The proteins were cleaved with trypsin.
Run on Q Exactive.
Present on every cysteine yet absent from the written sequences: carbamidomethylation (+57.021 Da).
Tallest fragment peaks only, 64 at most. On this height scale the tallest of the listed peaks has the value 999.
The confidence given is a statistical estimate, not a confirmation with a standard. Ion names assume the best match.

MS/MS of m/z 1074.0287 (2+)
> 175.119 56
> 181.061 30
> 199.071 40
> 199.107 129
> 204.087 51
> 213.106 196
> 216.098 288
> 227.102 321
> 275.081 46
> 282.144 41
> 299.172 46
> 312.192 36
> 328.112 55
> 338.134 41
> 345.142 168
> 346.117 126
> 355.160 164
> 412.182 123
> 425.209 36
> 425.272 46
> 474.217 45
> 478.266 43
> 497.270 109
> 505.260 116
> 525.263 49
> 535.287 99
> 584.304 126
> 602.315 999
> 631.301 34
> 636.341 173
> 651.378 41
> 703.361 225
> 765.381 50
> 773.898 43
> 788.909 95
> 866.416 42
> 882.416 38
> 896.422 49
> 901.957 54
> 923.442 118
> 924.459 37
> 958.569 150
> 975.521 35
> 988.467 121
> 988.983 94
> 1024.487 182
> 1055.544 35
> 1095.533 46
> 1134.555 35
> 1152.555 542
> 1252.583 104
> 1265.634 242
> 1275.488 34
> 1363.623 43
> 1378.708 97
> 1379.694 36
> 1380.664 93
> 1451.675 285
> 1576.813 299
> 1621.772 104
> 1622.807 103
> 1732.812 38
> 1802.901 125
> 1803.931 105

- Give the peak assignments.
  505.260 -> y5+; 602.315 -> y6+ +P; 703.361 -> y7+ +T; 866.416 -> y8+ +Y; 923.442 -> y9+ +G; 1024.487 -> y10+ +T; 1095.533 -> y11+ +A; 1152.555 -> y12+ +G; 1265.634 -> y13+ +L; 1378.708 -> y14+ +L; 1576.813 -> y16+ +PT; 788.909 -> y16++; 1802.901 -> y18+ +PE; 901.957 -> y18++; 216.098 -> b2+ +SQ; 345.142 -> b3+ +E; 882.416 -> b8+; 584.304 -> y6-H2O+; 1134.555 -> y12-H2O+; 199.071 -> b2-NH3+; 328.112 -> b3-NH3+; 199.107 -> internal-PT; 227.102 -> internal-EP; 282.144 -> internal-PPS; 312.192 -> internal-PTL; 355.160 -> internal-QEP; 425.272 -> internal-PTLL

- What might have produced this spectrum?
  SQEPEPTLLGATGYTPPSSSK, 99%

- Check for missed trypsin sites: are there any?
  Count: 0.

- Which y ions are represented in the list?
  y5, y6, y7, y8, y9, y10, y11, y12, y13, y14, y16 and y18.

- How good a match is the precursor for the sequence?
  Taking 1074.0288 as the calculated m/z, the error equals -0.1 ppm.

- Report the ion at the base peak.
  Assignment for m/z 602.315: y6+, i.e. the last 6 residues (PPSSSK), charge 1+.